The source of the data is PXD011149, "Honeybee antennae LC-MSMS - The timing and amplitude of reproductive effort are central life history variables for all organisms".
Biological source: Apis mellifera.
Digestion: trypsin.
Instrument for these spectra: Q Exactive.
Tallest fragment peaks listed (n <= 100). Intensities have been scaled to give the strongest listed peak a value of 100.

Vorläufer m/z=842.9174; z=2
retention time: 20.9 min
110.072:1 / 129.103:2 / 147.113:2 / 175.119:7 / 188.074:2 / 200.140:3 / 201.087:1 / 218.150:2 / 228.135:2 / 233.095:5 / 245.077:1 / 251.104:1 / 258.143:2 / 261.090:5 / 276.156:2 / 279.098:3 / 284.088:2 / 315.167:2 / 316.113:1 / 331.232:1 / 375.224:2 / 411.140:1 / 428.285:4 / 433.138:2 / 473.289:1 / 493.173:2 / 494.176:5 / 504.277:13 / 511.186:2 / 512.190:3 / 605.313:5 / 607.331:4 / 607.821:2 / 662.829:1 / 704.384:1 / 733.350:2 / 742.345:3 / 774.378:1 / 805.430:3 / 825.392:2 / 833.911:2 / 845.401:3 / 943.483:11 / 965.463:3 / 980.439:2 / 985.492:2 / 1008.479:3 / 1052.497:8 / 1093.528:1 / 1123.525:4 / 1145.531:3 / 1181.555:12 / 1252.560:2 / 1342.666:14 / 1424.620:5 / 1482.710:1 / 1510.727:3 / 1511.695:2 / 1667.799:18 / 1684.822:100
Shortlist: {"NLDENRPIGGDSLER": "90%"}
Modifications: none; Monoisotopic mass: 1683.8176 Da; Error: +1.6 ppm; Cleavages seen: 6 of 14; Neutral mass: 1683.820 Da
Labelled peaks: 175.119: y1; 200.140: a2; 228.135: b2; 315.167: a3; 504.277: y4; 662.829: y12-18^2; 733.350: y7; 742.345: b6; 833.911: parent-18^2; 943.483: y9; 1181.555: b11; 1342.666: y12; 1482.710: a14; 1510.727: b14; 1684.822: parent